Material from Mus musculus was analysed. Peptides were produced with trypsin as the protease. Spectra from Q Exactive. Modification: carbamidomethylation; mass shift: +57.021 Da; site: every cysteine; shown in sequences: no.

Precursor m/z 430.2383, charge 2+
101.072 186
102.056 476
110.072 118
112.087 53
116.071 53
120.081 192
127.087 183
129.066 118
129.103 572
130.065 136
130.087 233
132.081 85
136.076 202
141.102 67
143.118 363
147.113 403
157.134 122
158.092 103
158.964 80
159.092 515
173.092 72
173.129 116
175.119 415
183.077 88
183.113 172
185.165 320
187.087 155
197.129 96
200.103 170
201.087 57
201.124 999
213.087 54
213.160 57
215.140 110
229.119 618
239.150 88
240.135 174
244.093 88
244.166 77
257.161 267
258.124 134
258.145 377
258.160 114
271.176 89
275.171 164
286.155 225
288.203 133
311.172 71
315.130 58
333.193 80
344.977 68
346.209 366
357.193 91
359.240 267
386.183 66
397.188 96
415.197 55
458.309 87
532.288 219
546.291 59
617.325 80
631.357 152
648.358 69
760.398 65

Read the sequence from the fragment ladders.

Neutral precursor mass: 858.462 Da, from m/z 430.2383 at charge 2+.

Here is the y series, read from the C-terminus and starting from water plus a proton (19.018):
y1 147.113: +128.095 = K
y2 275.171: +128.058 = Q
y3 346.209: +71.038 = A
y4 532.288: +186.079 = W
y5 631.357: +99.069 = V
y6 760.398: +129.041 = E
Last y ion to MH+: 99.07 = V

VEVWAQK, calculated mass 858.460 Da, is the peptide that was matched.

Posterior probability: 99%
Annotation: imm Q = 101.07 | imm E = 102.06 | y1-H2O = 129.10 | y1-NH3 = 130.09 | y1 = 147.11 | imm W = 159.09 | a2 = 201.12 | b2 = 229.12 | y2-H2O = 257.16 | y2-NH3 = 258.15 | y2 = 275.17 | y3 = 346.21 | int(VWA) = 357.19 | int(WAQ) = 386.18 | int(EVW-H2O) = 397.19 | int(EVW) = 415.20 | y4 = 532.29 | y5 = 631.36 | y6 = 760.40